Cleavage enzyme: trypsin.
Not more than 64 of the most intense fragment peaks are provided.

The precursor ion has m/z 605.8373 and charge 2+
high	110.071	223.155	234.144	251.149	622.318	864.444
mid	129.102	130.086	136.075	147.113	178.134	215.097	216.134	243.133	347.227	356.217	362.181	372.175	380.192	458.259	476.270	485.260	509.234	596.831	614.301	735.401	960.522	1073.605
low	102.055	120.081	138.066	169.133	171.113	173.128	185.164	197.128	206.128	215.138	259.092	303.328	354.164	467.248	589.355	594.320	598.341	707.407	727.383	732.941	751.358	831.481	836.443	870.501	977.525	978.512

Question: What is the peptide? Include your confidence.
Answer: HLEELIELSK
Posterior probability: 99%
Alternative assignments: none in contention

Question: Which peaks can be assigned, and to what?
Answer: 110.071 is immonium H, 251.149 is b2, 223.155 is a2, 234.144 is y2, 622.318 is b5, 864.444 is b7, 960.522 is y8, 147.113 is y1, 129.102 is y1-18, 347.227 is y3, 735.401 is b6, 372.175 is LEE internal, 509.234 is b4, 1073.605 is y9, 243.133 is LE internal, 476.270 is y4, 130.086 is y1-17, 362.181 is b3-18, 216.134 is y2-18, 485.260 is LEEL internal, 380.192 is b3, 356.217 is ELI internal, 596.831 is precursor-18^2+, 458.259 is y4-18, 831.481 is y7, 594.320 is a5, 215.138 is LE-28 internal, 354.164 is LEE-18 internal, 589.355 is y5, 259.092 is EE internal, 707.407 is a6, 836.443 is a7, 102.055 is immonium E, 977.525 is b8

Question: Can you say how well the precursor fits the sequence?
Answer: Taking 605.8375 as the calculated m/z, the error equals -0.4 ppm.

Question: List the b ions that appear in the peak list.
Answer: b2, b3, b4, b5, b6, b7 and b8.

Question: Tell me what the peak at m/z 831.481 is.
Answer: Ion y7 is the peak at m/z 831.481: the last 7 residues (ELIELSK), charge 1+.

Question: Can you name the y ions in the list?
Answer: y1, y2, y3, y4, y5, y7, y8 and y9.